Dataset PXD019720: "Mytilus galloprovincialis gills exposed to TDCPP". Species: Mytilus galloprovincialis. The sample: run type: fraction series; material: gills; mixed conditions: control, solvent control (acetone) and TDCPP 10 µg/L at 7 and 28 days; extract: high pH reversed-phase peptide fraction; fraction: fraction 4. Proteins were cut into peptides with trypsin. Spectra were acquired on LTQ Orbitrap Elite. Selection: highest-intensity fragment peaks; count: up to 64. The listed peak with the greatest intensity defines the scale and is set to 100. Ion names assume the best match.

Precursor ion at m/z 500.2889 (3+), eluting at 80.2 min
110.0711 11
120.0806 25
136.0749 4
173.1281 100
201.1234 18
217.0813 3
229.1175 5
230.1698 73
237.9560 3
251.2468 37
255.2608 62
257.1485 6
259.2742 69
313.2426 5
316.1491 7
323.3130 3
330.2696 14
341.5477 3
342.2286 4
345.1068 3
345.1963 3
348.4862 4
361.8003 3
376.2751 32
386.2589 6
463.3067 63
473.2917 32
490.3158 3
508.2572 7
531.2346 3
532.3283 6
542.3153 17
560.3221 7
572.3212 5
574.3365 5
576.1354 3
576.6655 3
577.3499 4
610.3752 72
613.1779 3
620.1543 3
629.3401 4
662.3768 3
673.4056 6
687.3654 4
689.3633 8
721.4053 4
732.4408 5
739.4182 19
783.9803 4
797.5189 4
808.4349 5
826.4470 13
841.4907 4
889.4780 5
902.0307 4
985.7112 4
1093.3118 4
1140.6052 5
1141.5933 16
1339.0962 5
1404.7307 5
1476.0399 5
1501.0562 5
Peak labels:
mz,ion
376.28,y(1)
463.31,y(2)
610.38,y(3)
739.42,y(4)
826.45,y(5)
201.12,b(2)
316.15,b(3)
673.41,b(4)
889.48,b(6)
721.41,y(4)-18
808.43,y(5)-18
173.13,a(2)
217.08,int. SE
229.12,int. LD
473.29,int. DK(+229.16)
542.32,int. DK(+229.16)S-18
560.32,int. DK(+229.16)S
574.34,int. K(+229.16)SE
689.36,int. DK(+229.16)SE
120.08,imm(F)
230.17,whole tag
Peptide: SLDK(+229.16)SEFSK(+229.16) (prob. 99%)
Modified residues: a TMT 6/10/11-plex tag on K4 and a TMT 6/10/11-plex tag on K9; Calculated monoisotopic mass: 1497.8445 Da; Precursor mass error: +0.3 ppm; Backbone bonds with an ion: 7 of 8; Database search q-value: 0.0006; Protein: EF-hand domain-containing protein (AM593_08310, A0A3R5Q145); Precursor neutral mass: 1497.845 Da